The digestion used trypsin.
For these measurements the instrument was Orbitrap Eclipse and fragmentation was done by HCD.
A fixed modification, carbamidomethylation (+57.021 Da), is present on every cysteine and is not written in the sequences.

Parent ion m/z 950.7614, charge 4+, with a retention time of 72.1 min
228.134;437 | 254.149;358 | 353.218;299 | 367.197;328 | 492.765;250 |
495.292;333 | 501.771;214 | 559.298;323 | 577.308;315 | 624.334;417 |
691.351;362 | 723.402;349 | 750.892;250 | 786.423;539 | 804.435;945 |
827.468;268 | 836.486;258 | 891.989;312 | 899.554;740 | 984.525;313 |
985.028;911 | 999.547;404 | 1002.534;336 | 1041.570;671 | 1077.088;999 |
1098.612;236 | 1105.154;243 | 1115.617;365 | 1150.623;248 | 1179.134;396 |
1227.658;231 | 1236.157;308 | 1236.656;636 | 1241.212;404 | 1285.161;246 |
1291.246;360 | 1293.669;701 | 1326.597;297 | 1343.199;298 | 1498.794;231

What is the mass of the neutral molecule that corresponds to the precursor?
First m/z − 1.00728, then × 4: 3799.016 Da.

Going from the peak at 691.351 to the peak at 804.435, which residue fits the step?
gap=113.084; residue=leucine or isoleucine (L/I); residue mass=113.084

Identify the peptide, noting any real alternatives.
INPQHTIPTLVDNGFALWESRAIQVYLVEKYGK
Probability: 0.99
Also possible: -

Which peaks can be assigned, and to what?
b2 228.134
y3 367.197
b9-H2O(2+) 492.765
y4 495.292
b9(2+) 501.771
PQHTI internal 577.308
y5 624.334
b6 691.351
y6 723.402
b14(2+) 750.892
y20(3+) 786.423
b7 804.435
y14(2+) 827.468
y7 836.486
y15(2+) 891.989
b9-H2O 984.525
y16(2+) 985.028
y8 999.547
b9 1002.534
y17(2+) 1041.570
y18(2+) 1077.088
y9 1098.612
b10 1115.617
y19(2+) 1150.623
y20(2+) 1179.134
y21(2+) 1236.157
y21(2+) M+1 1236.656
y22-NH3(2+) 1285.161
y22(2+) 1293.669
y23(2+) 1343.199
y26(2+) 1498.794

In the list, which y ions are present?
y3, y4, y5, y6, y7, y8, y9, y14, y15, y16, y17, y18, y19, y20, y21, y22, y23 and y26.

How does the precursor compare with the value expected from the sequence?
Calculated m/z: 950.7597; error: +1.8 ppm.

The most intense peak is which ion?
The m/z 1077.088 peak is y18(2+), meaning the last 18 residues (ALWESRAIQVYLVEKYGK), charge 2+.

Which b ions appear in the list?
b2, b6, b7, b9, b10 and b14.